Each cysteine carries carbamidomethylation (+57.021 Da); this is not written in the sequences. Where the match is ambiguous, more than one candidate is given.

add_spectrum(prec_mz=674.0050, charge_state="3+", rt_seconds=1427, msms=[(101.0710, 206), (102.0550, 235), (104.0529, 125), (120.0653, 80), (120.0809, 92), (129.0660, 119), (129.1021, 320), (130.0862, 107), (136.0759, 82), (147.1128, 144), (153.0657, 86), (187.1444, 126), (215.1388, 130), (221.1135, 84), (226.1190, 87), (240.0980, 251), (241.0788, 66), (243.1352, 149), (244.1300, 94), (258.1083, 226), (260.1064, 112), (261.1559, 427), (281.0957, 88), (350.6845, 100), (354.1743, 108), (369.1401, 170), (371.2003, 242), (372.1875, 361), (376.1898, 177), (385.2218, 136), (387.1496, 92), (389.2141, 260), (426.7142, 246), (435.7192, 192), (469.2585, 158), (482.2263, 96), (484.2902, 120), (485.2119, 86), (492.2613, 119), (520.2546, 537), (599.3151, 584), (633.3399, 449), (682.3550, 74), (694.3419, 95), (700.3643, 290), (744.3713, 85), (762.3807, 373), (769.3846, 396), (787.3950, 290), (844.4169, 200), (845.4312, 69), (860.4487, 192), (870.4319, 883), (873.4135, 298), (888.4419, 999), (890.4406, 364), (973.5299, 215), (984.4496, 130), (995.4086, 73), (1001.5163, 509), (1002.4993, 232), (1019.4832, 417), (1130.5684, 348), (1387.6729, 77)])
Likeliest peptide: RLDVDTSTIEQELMQNK, probability 0.99
PTMs: none
Calculated mass: 2018.9943 Da
Precursor mass error: -0.5 ppm
Share of listed intensity explained: 77%
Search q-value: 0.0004
Taxon: Saccharomyces cerevisiae
Residues the ladder does not order: R1-D3
Annotation:
888.4419  b8
870.4319  b8-H2O
599.3151  b5
520.2546  y4
633.3399  y5
261.1559  y2
1019.4832  y8
769.3846  b7-H2O
762.3807  y6
890.4406  y7
372.1875  y3-NH3
1130.5684  b10
129.1021  y1-H2O
873.4135  y7-NH3
700.3643  b6
787.3950  b7
389.2141  y3
240.0980  int(EQ-H2O)
102.0550  immonium E
258.1083  int(EQ)
101.0710  immonium Q
860.4487  a8
435.7192  b8-H2O++
369.1401  int(EQE-H2O)
243.1352  int(IE)
147.1128  y1
385.2218  b3
215.1388  int(TI)
187.1444  int(TI-CO)
104.0529  immonium M
484.2902  b4
492.2613  b9-H2O++
260.1064  int(MQ)
130.0862  y1-NH3
350.6845  b6++
694.3419  b12++
244.1300  y2-NH3
387.1496  int(EQE)
744.3713  y6-H2O
1387.6729  b12
682.3550  b6-H2O

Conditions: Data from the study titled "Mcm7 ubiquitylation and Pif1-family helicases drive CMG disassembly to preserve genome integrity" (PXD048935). In terms of species, the sample is from Saccharomyces cerevisiae. Conditions of this sample: strain: W303 background; material: cell extract immunoprecipitate; time: mid S-phase; extract: IgG immunoprecipitation, gel lane cut into 40 slices. Proteolytic enzyme: trypsin. Spectra from Orbitrap Exploris 480.